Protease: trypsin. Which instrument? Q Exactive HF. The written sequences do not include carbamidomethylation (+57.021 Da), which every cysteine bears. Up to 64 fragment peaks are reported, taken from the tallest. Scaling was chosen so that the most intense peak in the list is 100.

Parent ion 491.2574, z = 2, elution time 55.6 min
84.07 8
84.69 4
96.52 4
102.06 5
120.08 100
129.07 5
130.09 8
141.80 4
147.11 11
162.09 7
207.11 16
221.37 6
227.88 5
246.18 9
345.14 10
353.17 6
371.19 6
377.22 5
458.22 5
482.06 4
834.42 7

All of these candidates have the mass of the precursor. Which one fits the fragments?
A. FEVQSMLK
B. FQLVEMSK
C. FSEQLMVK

C, sequence FSEQLMVK. Matched b and y ions stand at 2 for A, 2 for B and 4 for C.

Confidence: 95%
Peak assignments: 147.11 [y1], 246.18 [y2], 377.22 [y3], 834.42 [y7], 130.09 [y1-NH3], 207.11 [a2], 371.19 [internal EQL], 458.22 [internal SEQL], 102.06 [immonium E], 120.08 [immonium F]